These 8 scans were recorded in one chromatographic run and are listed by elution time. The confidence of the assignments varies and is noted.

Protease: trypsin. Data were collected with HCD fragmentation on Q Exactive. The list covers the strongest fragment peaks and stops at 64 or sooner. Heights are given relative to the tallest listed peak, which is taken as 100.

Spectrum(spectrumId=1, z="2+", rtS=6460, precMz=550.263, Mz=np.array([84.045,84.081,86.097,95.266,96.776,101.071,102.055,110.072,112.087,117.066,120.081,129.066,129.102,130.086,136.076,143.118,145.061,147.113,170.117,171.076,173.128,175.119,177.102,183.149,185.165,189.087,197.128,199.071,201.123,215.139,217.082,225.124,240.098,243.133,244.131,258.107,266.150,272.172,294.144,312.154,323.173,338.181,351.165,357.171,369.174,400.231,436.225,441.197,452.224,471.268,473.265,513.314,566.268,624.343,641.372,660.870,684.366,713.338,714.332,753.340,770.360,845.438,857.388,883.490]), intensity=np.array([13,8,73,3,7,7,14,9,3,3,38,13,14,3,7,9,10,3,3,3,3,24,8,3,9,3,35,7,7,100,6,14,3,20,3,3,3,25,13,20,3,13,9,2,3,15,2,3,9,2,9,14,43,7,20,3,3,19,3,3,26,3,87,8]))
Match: EISGFNNYR
Conf.: confident, 99%
Chemical formula: C48H70N14O16 | Intensity explained: 64% | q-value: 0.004 | Termini: one end was not made by the enzyme
Marked peaks:
84.05,immonium E-18
86.10,immonium L/I
102.06,a1
112.09,immonium R-17
117.07,internal SG-28
120.08,immonium F
136.08,immonium Y
145.06,internal SG
173.13,internal IS-28
175.12,y1
201.12,internal IS
215.14,a2
225.12,b2-18
243.13,b2
312.15,b3-18
338.18,y2
357.17,y5^2+
369.17,b4-18
452.22,y3
566.27,y4
713.34,y5
770.36,y6
857.39,y7

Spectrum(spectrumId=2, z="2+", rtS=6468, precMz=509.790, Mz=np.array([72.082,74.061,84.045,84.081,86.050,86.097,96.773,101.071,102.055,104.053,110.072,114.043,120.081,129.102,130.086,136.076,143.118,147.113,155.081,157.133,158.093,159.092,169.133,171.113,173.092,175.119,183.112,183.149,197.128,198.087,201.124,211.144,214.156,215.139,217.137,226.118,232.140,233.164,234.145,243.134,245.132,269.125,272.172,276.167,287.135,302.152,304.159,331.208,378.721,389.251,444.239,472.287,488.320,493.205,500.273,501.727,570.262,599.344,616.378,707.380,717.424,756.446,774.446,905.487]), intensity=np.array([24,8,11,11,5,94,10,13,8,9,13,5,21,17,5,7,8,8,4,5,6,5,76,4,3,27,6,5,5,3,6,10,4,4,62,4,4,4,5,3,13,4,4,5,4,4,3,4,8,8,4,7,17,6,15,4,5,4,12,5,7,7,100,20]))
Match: LMGTQVITR
Conf.: possible, 50%
Other contenders: IMGTQVITR (possible, 50%)
Marked peaks under the best match:
72.08,immonium V
74.06,immonium T
84.05,immonium Q-17
86.10,immonium L/I
101.07,immonium Q
104.05,immonium M
158.09,y1-17
175.12,y1
197.13,internal IT-18
215.14,internal IT
217.14,a2
245.13,b2
269.13,internal GTQ-18
276.17,y2
287.14,internal GTQ
302.15,b3
378.72,y7-18^2+
389.25,y3
444.24,y8-18^2+
488.32,y4
616.38,y5
717.42,y6
774.45,y7
905.49,y8

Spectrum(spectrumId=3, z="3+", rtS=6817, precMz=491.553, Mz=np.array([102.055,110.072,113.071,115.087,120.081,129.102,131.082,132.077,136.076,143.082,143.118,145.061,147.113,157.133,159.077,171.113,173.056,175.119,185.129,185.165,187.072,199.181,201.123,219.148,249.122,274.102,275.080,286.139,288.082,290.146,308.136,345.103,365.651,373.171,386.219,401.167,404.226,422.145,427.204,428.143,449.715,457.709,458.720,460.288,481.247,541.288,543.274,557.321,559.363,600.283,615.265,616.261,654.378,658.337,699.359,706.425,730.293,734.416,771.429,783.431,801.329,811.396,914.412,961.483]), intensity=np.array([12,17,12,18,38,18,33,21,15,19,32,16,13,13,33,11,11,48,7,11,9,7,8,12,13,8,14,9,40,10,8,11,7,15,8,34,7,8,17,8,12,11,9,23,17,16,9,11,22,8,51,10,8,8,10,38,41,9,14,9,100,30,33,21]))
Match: TGN[Deamidated]GDLIADGMHDR
Conf.: confident, 98%
Chemical formula: C58H93N19O24S | Intensity explained: 44% | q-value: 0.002
Marked peaks:
110.07,immonium H
131.08,a2
159.08,b2
175.12,y1
274.10,b3
286.14,internal GDL
288.08,internal N[Deamidated]GD
290.15,y2
308.14,y5^2+
345.10,internal GN[Deamidated]GD
365.65,y6^2+
401.17,y7^2+
427.20,y3
428.14,b5-18
457.71,y8^2+
615.27,y5
730.29,y6
801.33,y7
914.41,y8

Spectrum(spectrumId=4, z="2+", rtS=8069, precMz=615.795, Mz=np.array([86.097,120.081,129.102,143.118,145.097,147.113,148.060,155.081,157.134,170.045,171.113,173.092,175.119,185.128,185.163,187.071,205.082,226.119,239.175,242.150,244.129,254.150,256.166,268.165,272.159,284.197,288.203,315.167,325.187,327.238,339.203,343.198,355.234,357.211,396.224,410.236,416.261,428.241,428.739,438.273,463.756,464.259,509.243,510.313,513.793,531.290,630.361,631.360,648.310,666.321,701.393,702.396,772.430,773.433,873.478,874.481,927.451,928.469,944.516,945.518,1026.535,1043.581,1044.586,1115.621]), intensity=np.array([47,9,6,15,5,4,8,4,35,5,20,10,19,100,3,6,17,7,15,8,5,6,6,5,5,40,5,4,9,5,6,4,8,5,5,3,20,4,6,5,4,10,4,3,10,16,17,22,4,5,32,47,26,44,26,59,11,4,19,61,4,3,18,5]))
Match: EHGGVSVFGGVGE
Conf.: unlikely, 35%
Marked peaks:
120.08,immonium F
148.06,y1
187.07,y2-18
205.08,y2
648.31,b7-18
666.32,b7

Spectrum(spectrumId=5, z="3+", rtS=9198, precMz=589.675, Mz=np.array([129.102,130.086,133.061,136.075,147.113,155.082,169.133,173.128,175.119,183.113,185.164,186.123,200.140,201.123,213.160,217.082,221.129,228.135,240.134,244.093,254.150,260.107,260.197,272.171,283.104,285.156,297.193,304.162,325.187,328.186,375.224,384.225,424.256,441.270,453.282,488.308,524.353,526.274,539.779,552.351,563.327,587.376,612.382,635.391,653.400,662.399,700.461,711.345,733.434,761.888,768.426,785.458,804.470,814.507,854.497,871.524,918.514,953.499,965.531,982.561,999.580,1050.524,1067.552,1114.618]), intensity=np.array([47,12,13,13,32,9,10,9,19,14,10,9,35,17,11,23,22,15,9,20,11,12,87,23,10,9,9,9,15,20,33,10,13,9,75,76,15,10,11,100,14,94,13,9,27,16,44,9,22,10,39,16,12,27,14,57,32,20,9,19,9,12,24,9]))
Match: unidentified

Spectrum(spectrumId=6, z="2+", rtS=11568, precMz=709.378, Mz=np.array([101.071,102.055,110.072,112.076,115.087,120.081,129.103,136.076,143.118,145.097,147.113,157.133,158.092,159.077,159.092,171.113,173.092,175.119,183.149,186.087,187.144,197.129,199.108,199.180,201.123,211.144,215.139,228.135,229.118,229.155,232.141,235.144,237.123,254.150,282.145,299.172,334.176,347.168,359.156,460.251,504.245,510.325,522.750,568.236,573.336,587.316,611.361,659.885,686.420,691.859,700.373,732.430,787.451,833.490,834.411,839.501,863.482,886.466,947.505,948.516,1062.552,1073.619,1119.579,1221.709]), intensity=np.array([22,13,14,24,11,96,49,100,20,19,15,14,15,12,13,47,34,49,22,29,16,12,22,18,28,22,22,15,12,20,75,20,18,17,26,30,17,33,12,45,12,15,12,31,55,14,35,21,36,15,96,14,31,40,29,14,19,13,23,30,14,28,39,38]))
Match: QGLGNDFLLLDGR
Conf.: confident, 99%
Chemical formula: C62H100N18O20 | Intensity explained: 50% | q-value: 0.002 | Termini: one end was not made by the enzyme
Marked peaks:
101.07,a1
120.08,immonium F
143.12,internal GL-28
158.09,a2
171.11,internal GL
175.12,y1
186.09,b2
201.12,internal LD-28
228.14,internal GLG
229.12,internal LD
232.14,y2
282.15,b3-17
299.17,b3
347.17,y3
460.25,y4
568.24,b6-17
573.34,y5
686.42,y6
700.37,precursor-18^2+
833.49,y7
948.52,y8
1062.55,y9
1119.58,y10

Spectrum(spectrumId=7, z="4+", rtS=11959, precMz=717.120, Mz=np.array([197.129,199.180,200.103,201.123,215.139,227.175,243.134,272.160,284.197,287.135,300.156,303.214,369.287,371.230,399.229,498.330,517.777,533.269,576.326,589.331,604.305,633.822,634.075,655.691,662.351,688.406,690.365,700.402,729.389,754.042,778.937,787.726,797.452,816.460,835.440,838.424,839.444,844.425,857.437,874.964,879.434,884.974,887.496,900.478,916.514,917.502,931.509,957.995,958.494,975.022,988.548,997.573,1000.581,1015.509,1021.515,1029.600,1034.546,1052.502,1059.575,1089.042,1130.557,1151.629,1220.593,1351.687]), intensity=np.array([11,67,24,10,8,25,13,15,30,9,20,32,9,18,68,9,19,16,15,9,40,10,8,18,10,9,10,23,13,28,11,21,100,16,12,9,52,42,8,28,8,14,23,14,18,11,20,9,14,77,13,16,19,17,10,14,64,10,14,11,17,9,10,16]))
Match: IIGIMC[Carbamidomethyl]FDDGGEVDDKVIAVLADDKR picked at isotope +1
Conf.: probable, 90%
Chemical formula: C123H202N32O42S2 | Intensity explained: 27% | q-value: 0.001
Marked peaks:
199.18,a2
227.18,b2
284.20,b3
300.16,internal LAD
303.21,y2
533.27,y4
604.31,y5
778.94,y14^2+
816.46,y7
887.50,y8
900.48,y17^2+
958.00,y18^2+
958.49,y18^2+ 13C
1000.58,y9
1015.51,y19^2+
1089.04,y20^2+

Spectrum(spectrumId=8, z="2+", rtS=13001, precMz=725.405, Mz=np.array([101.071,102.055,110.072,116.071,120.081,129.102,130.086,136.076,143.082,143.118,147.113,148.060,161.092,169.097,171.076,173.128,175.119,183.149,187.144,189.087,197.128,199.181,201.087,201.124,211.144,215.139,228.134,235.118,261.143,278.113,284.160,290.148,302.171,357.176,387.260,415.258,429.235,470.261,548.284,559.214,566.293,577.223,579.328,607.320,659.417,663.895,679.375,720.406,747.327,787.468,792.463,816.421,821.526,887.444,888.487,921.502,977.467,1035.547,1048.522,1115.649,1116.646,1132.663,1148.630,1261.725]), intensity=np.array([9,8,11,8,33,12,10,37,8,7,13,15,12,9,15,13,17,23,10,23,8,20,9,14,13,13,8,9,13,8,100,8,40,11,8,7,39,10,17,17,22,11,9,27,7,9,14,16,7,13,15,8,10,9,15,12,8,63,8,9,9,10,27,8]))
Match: STLINELLHPALE
Conf.: confident, 99%
Chemical formula: C65H108N16O21 | Intensity explained: 54% | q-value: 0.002 | Termini: one end was not made by the enzyme
Marked peaks:
102.06,immonium E
110.07,immonium H
148.06,y1
161.09,a2
169.10,internal PA
171.08,b2-18
187.14,internal TL-28
189.09,b2
197.13,internal TL-18
215.14,internal TL
228.13,internal IN
235.12,internal HP
261.14,y2
284.16,b3-18
302.17,b3
357.18,internal INE
387.26,a4
415.26,b4
429.24,y4
470.26,internal LINE
548.28,y5-18
566.29,y5
679.38,y6
792.46,y7
921.50,y8
1035.55,y9
1148.63,y10
1261.73,y11